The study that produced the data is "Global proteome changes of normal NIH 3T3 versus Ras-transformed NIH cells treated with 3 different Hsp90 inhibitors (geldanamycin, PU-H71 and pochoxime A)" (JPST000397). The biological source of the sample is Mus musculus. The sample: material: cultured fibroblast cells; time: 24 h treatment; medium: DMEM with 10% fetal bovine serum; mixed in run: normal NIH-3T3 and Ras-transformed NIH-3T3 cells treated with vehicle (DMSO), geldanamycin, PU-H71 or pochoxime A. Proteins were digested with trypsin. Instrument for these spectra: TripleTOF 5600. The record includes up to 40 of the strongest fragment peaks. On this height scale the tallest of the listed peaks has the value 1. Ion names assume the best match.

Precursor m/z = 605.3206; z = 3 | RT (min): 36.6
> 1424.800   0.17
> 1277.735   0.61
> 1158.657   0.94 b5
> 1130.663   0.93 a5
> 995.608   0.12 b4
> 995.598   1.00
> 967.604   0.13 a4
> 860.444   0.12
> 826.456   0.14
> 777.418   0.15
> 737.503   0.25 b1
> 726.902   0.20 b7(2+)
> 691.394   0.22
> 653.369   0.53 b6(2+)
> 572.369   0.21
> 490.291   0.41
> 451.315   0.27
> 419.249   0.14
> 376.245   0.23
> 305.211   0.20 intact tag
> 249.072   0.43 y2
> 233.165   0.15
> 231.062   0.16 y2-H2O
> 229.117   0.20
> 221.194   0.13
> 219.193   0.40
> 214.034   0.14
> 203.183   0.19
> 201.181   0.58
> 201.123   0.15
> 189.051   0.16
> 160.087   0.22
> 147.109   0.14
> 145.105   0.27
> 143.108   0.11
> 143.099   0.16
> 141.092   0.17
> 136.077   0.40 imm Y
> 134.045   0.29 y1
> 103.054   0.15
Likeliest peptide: (itraq8)-K(itraq8)SGNYFFLDD
Probability: 99%
Alternative assignments: -
Theoretical neutral mass: 1812.9508 Da; Error: -5.9 ppm; Explained intensity: 40%; Protein: ATP-binding cassette sub-family E member 1 (Abce1, P61222); Protein positions: 590-599; Species: Mus musculus; Observed mass: 1812.940 Da; Stretches of unproven order: S2-N4